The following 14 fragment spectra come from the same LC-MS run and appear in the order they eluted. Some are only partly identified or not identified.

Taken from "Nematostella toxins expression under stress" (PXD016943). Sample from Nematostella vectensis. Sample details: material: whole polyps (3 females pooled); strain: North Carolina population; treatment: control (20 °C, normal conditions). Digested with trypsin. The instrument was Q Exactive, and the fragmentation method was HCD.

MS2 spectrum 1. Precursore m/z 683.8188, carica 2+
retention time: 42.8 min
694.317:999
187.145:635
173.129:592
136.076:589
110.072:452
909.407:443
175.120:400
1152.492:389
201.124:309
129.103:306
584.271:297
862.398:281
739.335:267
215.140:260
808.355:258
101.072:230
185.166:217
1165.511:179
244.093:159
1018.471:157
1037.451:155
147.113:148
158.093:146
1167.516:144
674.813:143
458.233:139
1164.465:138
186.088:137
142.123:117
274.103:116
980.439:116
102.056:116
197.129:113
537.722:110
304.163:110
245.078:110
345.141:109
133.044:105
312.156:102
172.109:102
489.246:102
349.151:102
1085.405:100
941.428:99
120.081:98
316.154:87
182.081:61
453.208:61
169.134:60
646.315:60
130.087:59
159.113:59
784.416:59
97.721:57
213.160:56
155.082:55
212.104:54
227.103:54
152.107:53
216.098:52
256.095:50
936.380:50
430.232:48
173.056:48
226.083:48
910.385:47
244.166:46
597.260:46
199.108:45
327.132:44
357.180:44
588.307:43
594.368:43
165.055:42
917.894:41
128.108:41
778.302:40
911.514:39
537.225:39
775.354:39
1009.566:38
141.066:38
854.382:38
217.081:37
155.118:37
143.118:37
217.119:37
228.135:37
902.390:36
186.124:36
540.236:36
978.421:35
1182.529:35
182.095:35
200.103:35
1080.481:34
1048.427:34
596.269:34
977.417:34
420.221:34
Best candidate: NAYGVSESTPADR - 0.99
Modifications: none | Formula: C56H87N17O23 | Protein's organism: Nematostella vectensis | Order not shown by the fragments: N1-A2, G4-V5, P10-D12
What each peak is:
| m/z | ion |
|---|---|
| 102.056 | immonium E |
| 136.076 | immonium Y |
| 158.093 | a2 |
| 175.120 | y1 |
| 186.088 | b2 |
| 316.154 | internal VSE |
| 349.151 | b3 |
| 357.180 | internal STPA |
| 458.233 | y4 |
| 646.315 | y6 |
| 674.813 | prec-18^2+ |
| 775.354 | y7 |
| 808.355 | b8 |
| 862.398 | y8 |
| 909.407 | b9 |
| 1018.471 | y10 |

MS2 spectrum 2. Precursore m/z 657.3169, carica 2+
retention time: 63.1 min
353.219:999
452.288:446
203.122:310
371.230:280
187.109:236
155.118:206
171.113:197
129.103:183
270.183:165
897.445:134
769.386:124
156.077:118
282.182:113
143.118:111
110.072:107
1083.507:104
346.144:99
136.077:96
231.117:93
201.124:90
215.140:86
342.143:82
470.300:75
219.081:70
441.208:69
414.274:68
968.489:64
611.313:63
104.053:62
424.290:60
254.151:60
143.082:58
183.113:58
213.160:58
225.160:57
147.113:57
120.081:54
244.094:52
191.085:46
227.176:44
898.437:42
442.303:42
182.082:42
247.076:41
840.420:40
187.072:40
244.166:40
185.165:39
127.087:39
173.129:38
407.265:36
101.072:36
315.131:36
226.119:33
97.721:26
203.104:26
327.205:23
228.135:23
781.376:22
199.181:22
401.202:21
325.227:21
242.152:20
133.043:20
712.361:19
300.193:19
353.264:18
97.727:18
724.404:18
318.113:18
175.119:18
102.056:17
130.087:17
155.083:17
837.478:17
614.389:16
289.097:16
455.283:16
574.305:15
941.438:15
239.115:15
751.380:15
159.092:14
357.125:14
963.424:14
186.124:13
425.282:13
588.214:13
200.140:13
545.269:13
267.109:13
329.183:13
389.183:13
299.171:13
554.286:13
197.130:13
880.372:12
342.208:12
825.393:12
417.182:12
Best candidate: VMDAGAGTGIVGEH - 0.99
Modifications: none | Formula: C54H88N16O20S | Protein's organism: Nematostella vectensis | Order not shown by the fragments: V1-M2, G12-E13
What each peak is:
| m/z | ion |
|---|---|
| 102.056 | immonium E |
| 104.053 | immonium M |
| 110.072 | immonium H |
| 156.077 | y1 |
| 203.122 | a2 |
| 231.117 | b2 |
| 244.094 | internal DAG |
| 267.109 | y2-18 |
| 270.183 | internal GIV |
| 315.131 | internal DAGA |
| 318.113 | internal MDA |
| 327.205 | internal GIVG |
| 329.183 | internal GTGI |
| 342.143 | y3 |
| 346.144 | b3 |
| 371.230 | internal TGIV |
| 389.183 | a4 |
| 417.182 | b4 |
| 441.208 | y4 |
| 554.286 | y5 |
| 611.313 | y6 |
| 712.361 | y7 |
| 751.380 | y8-18 |
| 769.386 | y8 |
| 840.420 | y9 |
| 897.445 | y10 |
| 968.489 | y11 |
| 1083.507 | y12 |

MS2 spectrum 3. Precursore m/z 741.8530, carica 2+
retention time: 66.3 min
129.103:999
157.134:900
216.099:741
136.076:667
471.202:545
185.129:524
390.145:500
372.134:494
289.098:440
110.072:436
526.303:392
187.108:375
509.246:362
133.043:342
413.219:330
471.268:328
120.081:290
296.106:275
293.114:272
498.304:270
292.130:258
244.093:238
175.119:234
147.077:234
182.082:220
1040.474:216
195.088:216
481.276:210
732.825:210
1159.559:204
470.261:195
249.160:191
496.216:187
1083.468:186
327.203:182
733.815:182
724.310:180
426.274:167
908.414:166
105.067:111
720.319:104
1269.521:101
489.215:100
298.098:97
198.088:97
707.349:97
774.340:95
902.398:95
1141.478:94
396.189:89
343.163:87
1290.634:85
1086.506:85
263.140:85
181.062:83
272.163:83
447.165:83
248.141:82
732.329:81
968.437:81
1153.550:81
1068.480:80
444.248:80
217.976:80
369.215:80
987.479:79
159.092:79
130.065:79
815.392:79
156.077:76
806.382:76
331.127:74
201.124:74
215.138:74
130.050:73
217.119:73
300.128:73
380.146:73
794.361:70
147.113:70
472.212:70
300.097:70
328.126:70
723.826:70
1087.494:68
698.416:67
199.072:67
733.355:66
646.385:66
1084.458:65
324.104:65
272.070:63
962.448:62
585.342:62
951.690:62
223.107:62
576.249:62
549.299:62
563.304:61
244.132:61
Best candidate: ALSQDEKWQSQY - 0.70
What each peak is:
| m/z | ion |
|---|---|
| 136.076 | immonium Y |
| 157.134 | a2 |
| 159.092 | immonium W |
| 182.082 | y1 |
| 185.129 | b2 |
| 272.163 | b3 |
| 292.130 | y2-18 |
| 293.114 | y2-17 |
| 380.146 | y3-17 |
| 968.437 | y7 |
| 1083.468 | y8 |
| 1086.506 | b9 |

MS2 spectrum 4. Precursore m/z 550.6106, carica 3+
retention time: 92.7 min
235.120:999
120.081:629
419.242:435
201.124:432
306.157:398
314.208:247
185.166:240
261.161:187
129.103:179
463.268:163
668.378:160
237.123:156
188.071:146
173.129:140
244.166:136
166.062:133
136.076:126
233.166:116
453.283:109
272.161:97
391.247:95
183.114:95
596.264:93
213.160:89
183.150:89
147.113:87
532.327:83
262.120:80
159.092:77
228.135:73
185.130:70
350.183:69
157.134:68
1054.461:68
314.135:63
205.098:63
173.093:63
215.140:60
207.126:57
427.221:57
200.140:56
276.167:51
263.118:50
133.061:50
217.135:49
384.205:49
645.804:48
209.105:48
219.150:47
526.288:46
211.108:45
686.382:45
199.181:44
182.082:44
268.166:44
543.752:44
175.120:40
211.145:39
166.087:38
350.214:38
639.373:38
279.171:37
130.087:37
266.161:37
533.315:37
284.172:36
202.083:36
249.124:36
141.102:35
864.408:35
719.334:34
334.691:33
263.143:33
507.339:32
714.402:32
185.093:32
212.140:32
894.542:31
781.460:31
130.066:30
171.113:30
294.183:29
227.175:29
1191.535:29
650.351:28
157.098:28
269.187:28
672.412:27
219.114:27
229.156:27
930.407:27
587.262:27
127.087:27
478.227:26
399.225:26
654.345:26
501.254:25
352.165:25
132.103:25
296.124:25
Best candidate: LVFVHSSERNEFW - 0.80
What each peak is:
| m/z | ion |
|---|---|
| 120.081 | immonium F |
| 159.092 | immonium W |
| 185.166 | a2 |
| 205.098 | y1 |
| 213.160 | b2 |
| 352.165 | y2 |
| 587.262 | y9-18^2+ |
| 596.264 | y9^2+ |
| 645.804 | y10^2+ |
| 719.334 | y11^2+ |
| 1054.461 | y8 |

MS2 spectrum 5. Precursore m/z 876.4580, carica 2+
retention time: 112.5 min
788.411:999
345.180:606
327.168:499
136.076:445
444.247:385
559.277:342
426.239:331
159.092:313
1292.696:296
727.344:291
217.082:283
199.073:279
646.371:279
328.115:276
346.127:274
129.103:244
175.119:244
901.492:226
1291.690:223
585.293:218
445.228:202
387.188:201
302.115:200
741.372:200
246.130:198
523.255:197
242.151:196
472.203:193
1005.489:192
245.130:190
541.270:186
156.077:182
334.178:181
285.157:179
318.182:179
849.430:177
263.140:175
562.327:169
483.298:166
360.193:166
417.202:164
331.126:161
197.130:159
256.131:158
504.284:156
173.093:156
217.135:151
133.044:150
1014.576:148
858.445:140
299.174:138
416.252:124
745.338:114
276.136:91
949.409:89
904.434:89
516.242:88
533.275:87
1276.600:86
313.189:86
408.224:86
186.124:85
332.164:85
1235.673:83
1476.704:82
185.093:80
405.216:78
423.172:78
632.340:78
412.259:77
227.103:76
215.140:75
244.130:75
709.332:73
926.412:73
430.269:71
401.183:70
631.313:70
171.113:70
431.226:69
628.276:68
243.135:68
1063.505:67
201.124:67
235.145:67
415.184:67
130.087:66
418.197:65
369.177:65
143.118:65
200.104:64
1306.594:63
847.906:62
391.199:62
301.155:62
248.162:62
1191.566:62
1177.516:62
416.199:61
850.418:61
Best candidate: DTEIGGYLIPQGTMVR with an M+2 precursor - 0.99
Modifications: none | Formula: C76H124N20O25S | Order not shown by the fragments: D1-T2, G5-Y7, P10-M14
What each peak is:
| m/z | ion |
|---|---|
| 136.076 | immonium Y |
| 175.119 | y1 |
| 199.073 | b2-18 |
| 217.082 | b2 |
| 328.115 | b3-18 |
| 332.164 | internal TMV |
| 334.178 | internal GYL |
| 346.127 | b3 |
| 391.199 | internal IGGY |
| 788.411 | y7 |
| 901.492 | y8 |
| 1014.576 | y9 |
| 1291.690 | y12 |
| 1292.696 | y12 isotope |
| 1476.704 | b14 |

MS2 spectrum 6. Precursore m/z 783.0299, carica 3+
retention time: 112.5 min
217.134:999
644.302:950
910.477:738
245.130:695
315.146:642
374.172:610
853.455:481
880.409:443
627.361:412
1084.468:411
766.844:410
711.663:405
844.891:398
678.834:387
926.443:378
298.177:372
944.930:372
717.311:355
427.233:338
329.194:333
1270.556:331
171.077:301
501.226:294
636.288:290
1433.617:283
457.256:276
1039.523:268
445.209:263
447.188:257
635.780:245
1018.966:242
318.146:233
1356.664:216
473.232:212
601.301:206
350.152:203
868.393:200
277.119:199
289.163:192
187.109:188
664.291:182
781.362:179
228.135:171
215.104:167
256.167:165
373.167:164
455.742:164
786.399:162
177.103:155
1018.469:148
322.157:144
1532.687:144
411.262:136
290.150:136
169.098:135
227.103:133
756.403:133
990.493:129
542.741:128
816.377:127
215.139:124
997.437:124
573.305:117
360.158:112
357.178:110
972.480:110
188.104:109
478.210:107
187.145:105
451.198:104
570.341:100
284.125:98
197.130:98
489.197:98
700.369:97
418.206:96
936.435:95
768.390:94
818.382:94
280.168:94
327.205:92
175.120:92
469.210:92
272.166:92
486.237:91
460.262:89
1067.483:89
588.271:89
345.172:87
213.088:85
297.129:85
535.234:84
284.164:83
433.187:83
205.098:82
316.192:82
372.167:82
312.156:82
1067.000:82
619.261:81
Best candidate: VDPFEAGVVYWSESHPEEGGR - 0.75
What each peak is:
| m/z | ion |
|---|---|
| 175.120 | y1 |
| 187.109 | a2 |
| 215.104 | b2 |
| 228.135 | internal AGV |
| 256.167 | internal GVV |
| 284.164 | a3 |
| 289.163 | y3 |
| 312.156 | b3 |
| 327.205 | internal AGVV |
| 357.178 | internal EAGV |
| 360.158 | internal DPF |
| 374.172 | internal PFE |
| 418.206 | y4 |
| 445.209 | internal PFEA |
| 451.198 | internal ESHP |
| 489.197 | internal DPFE |
| 542.741 | y10^2+ |
| 588.271 | b5 |
| 601.301 | internal PFEAGV |
| 635.780 | y11^2+ |
| 644.302 | y6 |
| 711.663 | y19^3+ |
| 717.311 | y12^2+ |
| 766.844 | y13^2+ |
| 781.362 | y7 |
| 816.377 | y14^2+ |
| 844.891 | y15^2+ |
| 868.393 | y8 |
| 880.409 | y16^2+ |
| 944.930 | y17^2+ |
| 997.437 | y9 |
| 1018.469 | y18^2+ |
| 1018.966 | y18^2+ isotope |
| 1067.000 | y19^2+ |
| 1084.468 | y10 |
| 1270.556 | y11 |
| 1433.617 | y12 |
| 1532.687 | y13 |

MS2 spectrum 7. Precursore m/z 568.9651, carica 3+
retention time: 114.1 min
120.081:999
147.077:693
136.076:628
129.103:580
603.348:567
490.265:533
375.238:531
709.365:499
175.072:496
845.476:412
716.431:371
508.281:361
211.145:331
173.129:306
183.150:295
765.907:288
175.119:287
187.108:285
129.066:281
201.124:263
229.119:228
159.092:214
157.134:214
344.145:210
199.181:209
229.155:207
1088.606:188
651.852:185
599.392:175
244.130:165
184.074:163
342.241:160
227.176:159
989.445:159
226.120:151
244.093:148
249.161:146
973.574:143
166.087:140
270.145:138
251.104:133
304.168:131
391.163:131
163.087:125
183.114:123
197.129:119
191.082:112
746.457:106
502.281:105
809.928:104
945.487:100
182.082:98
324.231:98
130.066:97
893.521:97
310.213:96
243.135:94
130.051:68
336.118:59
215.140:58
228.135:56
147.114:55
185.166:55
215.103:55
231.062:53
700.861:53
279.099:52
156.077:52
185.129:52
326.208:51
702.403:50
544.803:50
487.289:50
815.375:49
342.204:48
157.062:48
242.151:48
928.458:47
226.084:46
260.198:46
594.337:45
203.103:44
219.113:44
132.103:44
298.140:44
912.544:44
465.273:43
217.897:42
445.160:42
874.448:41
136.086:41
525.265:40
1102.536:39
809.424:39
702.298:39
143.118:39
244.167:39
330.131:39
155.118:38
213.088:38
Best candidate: SSLDDVDKELLDSIR - 0.99
Modifications: none | Formula: C71H121N19O29 | Protein's organism: Nematostella vectensis | Order not shown by the fragments: S13-I14
What each peak is:
| m/z | ion |
|---|---|
| 147.077 | a2 |
| 157.062 | b2-18 |
| 175.072 | b2 |
| 175.119 | y1 |
| 270.145 | b3-18 |
| 330.131 | internal DDV |
| 342.204 | internal LLD |
| 344.145 | internal LDD |
| 375.238 | y3 |
| 445.160 | internal DDVD |
| 487.289 | y8^2+ |
| 490.265 | y4 |
| 544.803 | y9^2+ |
| 594.337 | y10^2+ |
| 603.348 | y5 |
| 651.852 | y11^2+ |
| 709.365 | y12^2+ |
| 716.431 | y6 |
| 765.907 | y13^2+ |
| 809.424 | y14^2+ |
| 845.476 | y7 |
| 973.574 | y8 |
| 989.445 | b9 |
| 1088.606 | y9 |
| 1102.536 | b10 |

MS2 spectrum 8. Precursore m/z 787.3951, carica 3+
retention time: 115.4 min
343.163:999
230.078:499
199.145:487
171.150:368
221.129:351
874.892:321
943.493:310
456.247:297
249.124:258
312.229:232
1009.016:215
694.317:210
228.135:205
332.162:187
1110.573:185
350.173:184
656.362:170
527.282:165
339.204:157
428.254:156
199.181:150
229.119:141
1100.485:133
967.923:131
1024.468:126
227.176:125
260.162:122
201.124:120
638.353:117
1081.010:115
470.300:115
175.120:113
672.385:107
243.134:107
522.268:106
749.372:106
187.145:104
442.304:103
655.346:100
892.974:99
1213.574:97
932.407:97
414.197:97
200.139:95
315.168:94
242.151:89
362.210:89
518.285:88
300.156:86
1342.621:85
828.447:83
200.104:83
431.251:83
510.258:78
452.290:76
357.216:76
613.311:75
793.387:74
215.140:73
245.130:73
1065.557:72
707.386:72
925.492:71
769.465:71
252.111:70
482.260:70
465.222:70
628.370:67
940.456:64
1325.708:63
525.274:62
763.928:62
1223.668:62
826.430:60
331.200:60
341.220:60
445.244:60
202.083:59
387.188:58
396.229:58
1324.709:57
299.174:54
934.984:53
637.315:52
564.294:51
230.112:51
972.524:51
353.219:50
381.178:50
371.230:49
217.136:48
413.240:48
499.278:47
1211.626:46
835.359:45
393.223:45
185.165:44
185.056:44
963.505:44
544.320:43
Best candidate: DNLMTEELGRDLNSVQQLQR with an M+1 precursor - 0.90
Modifications: none | Formula: C96H163N31O36S | Protein's organism: Nematostella vectensis | Order not shown by the fragments: D1-N2, G9-L12, N13-V15, Q17-Q19
What each peak is:
| m/z | ion |
|---|---|
| 175.120 | y1 |
| 202.083 | a2 |
| 230.078 | b2 |
| 300.156 | internal ELG |
| 315.168 | a3 |
| 343.163 | b3 |
| 544.320 | y4 |
| 672.385 | y5 |
| 707.386 | y12^2+ |
| 763.928 | y13^2+ |
| 828.447 | y14^2+ |
| 892.974 | y15^2+ |
| 934.984 | y16-17^2+ |
| 943.493 | y16^2+ |
| 972.524 | y8 |
| 1009.016 | y17^2+ |
| 1065.557 | y18^2+ |

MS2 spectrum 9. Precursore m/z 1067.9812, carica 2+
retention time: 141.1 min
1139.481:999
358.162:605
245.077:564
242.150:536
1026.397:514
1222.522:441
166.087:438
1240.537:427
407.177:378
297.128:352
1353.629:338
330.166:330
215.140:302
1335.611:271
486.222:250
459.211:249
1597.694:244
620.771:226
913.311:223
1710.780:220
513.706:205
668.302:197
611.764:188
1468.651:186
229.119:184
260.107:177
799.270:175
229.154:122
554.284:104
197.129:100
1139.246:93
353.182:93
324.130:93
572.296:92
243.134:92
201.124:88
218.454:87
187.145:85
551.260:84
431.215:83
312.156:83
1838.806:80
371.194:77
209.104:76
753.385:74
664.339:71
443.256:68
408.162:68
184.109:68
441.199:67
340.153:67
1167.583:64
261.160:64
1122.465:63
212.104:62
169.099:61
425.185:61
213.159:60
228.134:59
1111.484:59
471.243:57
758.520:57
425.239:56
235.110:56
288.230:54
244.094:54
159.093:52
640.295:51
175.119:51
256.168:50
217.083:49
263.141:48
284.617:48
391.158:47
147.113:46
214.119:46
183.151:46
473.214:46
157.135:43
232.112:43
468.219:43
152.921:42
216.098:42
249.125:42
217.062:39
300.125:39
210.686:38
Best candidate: HADMDNDNLLTIDELQMF - 0.99
Modifications: none | Formula: C90H139N23O33S2 | Protein's organism: Nematostella vectensis | Order not shown by the fragments: H1-A2, M4-D7
What each peak is:
| m/z | ion |
|---|---|
| 166.087 | y1 |
| 187.145 | internal LT-28 |
| 197.129 | internal LT-18 |
| 201.124 | internal ID-28 |
| 209.104 | b2 |
| 215.140 | internal LT |
| 217.083 | internal DE-28 |
| 228.134 | internal NL |
| 229.119 | internal ID |
| 232.112 | internal QM-28 |
| 242.150 | internal LQ |
| 243.134 | internal EL |
| 245.077 | internal DE |
| 260.107 | internal QM |
| 297.128 | y2 |
| 312.156 | internal TID-18 |
| 324.130 | b3 |
| 330.166 | internal TID |
| 340.153 | internal IDE-18 |
| 353.182 | internal ELQ-18 |
| 358.162 | internal IDE |
| 371.194 | internal ELQ |
| 407.177 | y3-18 |
| 408.162 | y3-17 |
| 425.185 | y3 |
| 443.256 | internal LTID |
| 459.211 | internal TIDE |
| 471.243 | internal IDEL |
| 486.222 | internal DELQ |
| 513.706 | b9^2+ |
| 611.764 | b11-18^2+ |
| 620.771 | b11^2+ |
| 668.302 | b12-18^2+ |
| 799.270 | b7 |
| 913.311 | b8 |
| 1026.397 | b9 |
| 1111.484 | a10 |
| 1122.465 | b10-17 |
| 1139.481 | b10 |
| 1222.522 | b11-18 |
| 1240.537 | b11 |
| 1335.611 | b12-18 |
| 1353.629 | b12 |
| 1468.651 | b13 |
| 1597.694 | b14 |
| 1710.780 | b15 |
| 1838.806 | b16 |

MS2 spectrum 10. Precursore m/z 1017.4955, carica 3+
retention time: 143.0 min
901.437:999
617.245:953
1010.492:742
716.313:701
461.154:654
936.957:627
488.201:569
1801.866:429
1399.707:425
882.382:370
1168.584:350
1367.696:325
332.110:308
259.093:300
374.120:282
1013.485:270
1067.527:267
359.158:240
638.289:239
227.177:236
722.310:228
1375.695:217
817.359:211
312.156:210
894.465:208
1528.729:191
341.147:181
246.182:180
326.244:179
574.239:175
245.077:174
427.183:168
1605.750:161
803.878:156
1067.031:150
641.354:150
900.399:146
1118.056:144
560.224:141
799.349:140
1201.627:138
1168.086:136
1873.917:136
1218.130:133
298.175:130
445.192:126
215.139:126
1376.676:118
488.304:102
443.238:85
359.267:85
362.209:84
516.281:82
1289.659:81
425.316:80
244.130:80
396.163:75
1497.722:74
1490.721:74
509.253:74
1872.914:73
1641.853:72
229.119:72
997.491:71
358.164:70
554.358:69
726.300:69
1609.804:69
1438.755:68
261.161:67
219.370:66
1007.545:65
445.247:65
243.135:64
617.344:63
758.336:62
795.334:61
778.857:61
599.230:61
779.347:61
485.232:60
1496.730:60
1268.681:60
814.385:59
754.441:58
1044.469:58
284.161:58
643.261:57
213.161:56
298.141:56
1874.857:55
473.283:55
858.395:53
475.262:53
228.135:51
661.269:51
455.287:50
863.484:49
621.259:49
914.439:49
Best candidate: [Carbamyl]-LSDEEVTTLFAPVDDSSGHINYEELVK - 0.90
Modifications: carbamylation on the N-terminus | Formula: C133H204N32O50 | Protein's organism: Nematostella vectensis | Order not shown by the fragments: L1-S2, P12-V13, G18-H19, N21-E24, V26-K27
What each peak is:
| m/z | ion |
|---|---|
| 213.161 | internal LV |
| 215.139 | internal TL |
| 228.135 | internal IN |
| 229.119 | internal EV |
| 243.135 | internal EL |
| 244.130 | b2 |
| 245.077 | internal DE |
| 246.182 | y2 |
| 259.093 | internal EE |
| 261.161 | internal LF |
| 312.156 | internal PVD |
| 332.110 | internal SDE |
| 341.147 | b3-18 |
| 358.164 | internal EEV |
| 359.158 | b3 |
| 359.267 | y3 |
| 362.209 | internal TLF |
| 374.120 | internal DEE |
| 427.183 | internal PVDD |
| 461.154 | internal SDEE |
| 488.201 | b4 |
| 599.230 | b5-18 |
| 617.245 | b5 |
| 716.313 | b6 |
| 799.349 | b7-18 |
| 817.359 | b7 |
| 894.465 | y7 |
| 900.399 | b8-18 |
| 901.437 | y16^2+ |
| 936.957 | y17^2+ |
| 1007.545 | y8 |
| 1010.492 | y18^2+ |
| 1013.485 | b9-18 |
| 1067.031 | y19^2+ |
| 1067.527 | y19^2+ isotope |
| 1168.086 | y21^2+ |
| 1168.584 | y21^2+ isotope |
| 1201.627 | y10 |
| 1375.695 | y12 |
| 1490.721 | y13 |
| 1605.750 | y14 |
| 1801.866 | y16 |
| 1872.914 | y17 |
| 1873.917 | y17 isotope |

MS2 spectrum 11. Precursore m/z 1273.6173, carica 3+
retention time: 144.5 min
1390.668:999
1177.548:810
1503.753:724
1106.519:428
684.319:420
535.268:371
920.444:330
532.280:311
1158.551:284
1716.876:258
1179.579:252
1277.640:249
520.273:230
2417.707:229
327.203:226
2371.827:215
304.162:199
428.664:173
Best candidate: FHLGNDPISC[Carbamidomethyl]TEFLN[Deamidated]DQLNVLNVAADGMTVEVER - 0.45; or FHLGNDPISC[Carbamidomethyl]TEFLNDQLNVLNVAADGMTVEVER with an M+1 precursor - 0.30; or FHLGNDPISC[Carbamidomethyl]TEFLNDQ[Deamidated]LNVLNVAADGMTVEVER - 0.10
Either deamidation, or the instrument picked a heavier isotope.
Protein's organism: Nematostella vectensis
What each peak is (best match):
| m/z | ion |
|---|---|
| 304.162 | y2 |
| 327.203 | internal LNV |
| 532.280 | y4 |
| 684.319 | b6 |
| 920.444 | y8 |
| 1106.519 | y10 |
| 1158.551 | b20^2+ |
| 1177.548 | y11 |
| 1390.668 | y13 |
| 1503.753 | y14 |
| 1716.876 | y16 |

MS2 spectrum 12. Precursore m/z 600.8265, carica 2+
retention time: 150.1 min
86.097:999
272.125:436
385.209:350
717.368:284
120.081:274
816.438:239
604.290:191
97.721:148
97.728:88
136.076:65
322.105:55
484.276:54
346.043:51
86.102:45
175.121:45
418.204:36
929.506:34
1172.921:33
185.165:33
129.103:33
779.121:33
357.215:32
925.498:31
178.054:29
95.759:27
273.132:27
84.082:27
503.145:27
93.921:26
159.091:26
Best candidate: [Carbamyl]-DLLVLWENR - 0.85
Modifications: carbamylation on the N-terminus | Formula: C54H85N15O16 | Protein's organism: Nematostella vectensis | Order not shown by the fragments: D1-L2, E7-N8
What each peak is:
| m/z | ion |
|---|---|
| 86.097 | immonium L/I |
| 159.091 | immonium W |
| 175.121 | y1 |
| 272.125 | b2 |
| 357.215 | a3 |
| 385.209 | b3 |
| 418.204 | y3 |
| 484.276 | b4 |
| 604.290 | y4 |
| 717.368 | y5 |
| 816.438 | y6 |
| 929.506 | y7 |

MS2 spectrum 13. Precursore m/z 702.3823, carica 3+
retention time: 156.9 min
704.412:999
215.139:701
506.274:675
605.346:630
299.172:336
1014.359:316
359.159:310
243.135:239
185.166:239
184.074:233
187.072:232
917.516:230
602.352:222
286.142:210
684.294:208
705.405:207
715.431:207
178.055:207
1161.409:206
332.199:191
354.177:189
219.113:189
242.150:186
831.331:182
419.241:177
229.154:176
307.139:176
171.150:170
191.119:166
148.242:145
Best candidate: GEVLQEIAAEFGGVVVSFPR with an M+1 precursor - 0.90
Modifications: none | Formula: C96H150N24O29 | Protein's organism: Nematostella vectensis | Order not shown by the fragments: G1-E2, L4-F11, G12-V14, F18-R20
What each peak is:
| m/z | ion |
|---|---|
| 187.072 | b2 |
| 286.142 | b3 |
| 419.241 | y3 |
| 506.274 | y4 |
| 605.346 | y5 |
| 704.412 | y6 |
| 917.516 | y9 |

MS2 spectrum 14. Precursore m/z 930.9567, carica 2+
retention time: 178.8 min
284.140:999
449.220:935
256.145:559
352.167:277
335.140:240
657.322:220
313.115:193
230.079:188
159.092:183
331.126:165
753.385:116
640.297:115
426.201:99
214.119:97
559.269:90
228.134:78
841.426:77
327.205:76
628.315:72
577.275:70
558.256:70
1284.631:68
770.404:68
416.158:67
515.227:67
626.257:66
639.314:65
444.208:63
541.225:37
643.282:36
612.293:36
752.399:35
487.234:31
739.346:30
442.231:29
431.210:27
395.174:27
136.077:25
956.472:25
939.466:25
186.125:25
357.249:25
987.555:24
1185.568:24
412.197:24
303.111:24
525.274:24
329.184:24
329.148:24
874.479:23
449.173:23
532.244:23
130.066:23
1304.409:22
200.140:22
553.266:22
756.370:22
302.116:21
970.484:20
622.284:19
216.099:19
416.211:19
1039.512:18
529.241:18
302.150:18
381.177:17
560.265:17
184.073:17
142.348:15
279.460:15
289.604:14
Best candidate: DNTINVLWDNVQPWF - 0.99
Modifications: none | Formula: C87H121N21O25 | Protein's organism: Nematostella vectensis | Order not shown by the fragments: D1-N2, D9-N10, W14-F15
What each peak is:
| m/z | ion |
|---|---|
| 159.092 | immonium W |
| 186.125 | internal NV-28 |
| 200.140 | internal IN-28 |
| 214.119 | internal NV |
| 216.099 | internal NT |
| 228.134 | internal IN |
| 230.079 | b2 |
| 256.145 | internal PW-28 |
| 284.140 | internal PW |
| 302.116 | internal WD |
| 313.115 | b3-18 |
| 327.205 | internal INV |
| 329.148 | internal DNV |
| 329.184 | internal NTI |
| 331.126 | b3 |
| 352.167 | y2 |
| 412.197 | internal QPW |
| 416.158 | internal WDN |
| 426.201 | b4-18 |
| 431.210 | y3-18 |
| 444.208 | b4 |
| 449.220 | y3 |
| 515.227 | internal WDNV |
| 529.241 | internal LWDN |
| 541.225 | b5-17 |
| 558.256 | b5 |
| 559.269 | y4-18 |
| 577.275 | y4 |
| 639.314 | b6-18 |
| 640.297 | b6-17 |
| 657.322 | b6 |
| 752.399 | b7-18 |
| 753.385 | b7-17 |
| 770.404 | b7 |
| 939.466 | b8-17 |
| 956.472 | b8 |
| 1185.568 | b10 |
| 1284.631 | b11 |